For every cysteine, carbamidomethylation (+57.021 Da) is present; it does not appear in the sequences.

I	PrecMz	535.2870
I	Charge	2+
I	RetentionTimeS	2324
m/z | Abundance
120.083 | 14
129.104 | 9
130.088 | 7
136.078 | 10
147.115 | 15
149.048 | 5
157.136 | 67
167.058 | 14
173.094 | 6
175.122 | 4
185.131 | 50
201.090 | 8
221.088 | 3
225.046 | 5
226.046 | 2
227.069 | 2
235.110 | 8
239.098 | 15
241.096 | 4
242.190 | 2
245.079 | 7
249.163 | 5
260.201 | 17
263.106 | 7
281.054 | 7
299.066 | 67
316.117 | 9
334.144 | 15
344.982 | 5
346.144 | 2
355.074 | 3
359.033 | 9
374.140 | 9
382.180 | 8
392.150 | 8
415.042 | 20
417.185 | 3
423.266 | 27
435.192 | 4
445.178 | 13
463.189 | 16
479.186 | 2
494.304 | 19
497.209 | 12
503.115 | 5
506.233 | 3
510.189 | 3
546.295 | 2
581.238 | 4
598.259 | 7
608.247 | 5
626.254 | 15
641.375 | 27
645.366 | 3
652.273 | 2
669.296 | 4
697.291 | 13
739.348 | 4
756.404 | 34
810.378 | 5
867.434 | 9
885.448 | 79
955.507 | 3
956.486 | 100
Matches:
  IAEN(deam)FAYIK - 99%
Chemical formula: C51H76N10O15 | Theoretical neutral mass: 1068.5492 Da | Precursor error: +9.6 ppm | Observed mass: 1068.559 Da | Order taken from the database: none
Fragment assignments: {"y8": 956.486, "y7": 885.448, "a2": 157.136, "b2": 185.131, "y6": 756.404, "y5": 641.375, "y3": 423.266, "y4": 494.304, "y2": 260.201, "internal AEN(deam)F": 463.189, "internal N(deam)FA": 334.144, "y1": 147.115, "Imm-F": 120.083, "internal N(deam)FAY": 497.209, "Imm-Y": 136.078, "y7-H2O": 867.434, "internal EN(deam)F-H2O": 374.140, "internal AEN(deam)": 316.117, "y1-H2O": 129.104, "internal EN(deam)F": 392.150, "internal FAY": 382.180, "internal AY": 235.110, "internal AE": 201.090, "internal N(deam)F": 263.106, "internal EN(deam)": 245.079, "y1-NH3": 130.088, "internal AE-CO": 173.094, "b7": 810.378, "y2-H2O": 242.190, "internal EN(deam)-H2O": 227.069}

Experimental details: Organism(s): Homo sapiens. The digest was prepared with trypsin. Fragmentation type: HCD.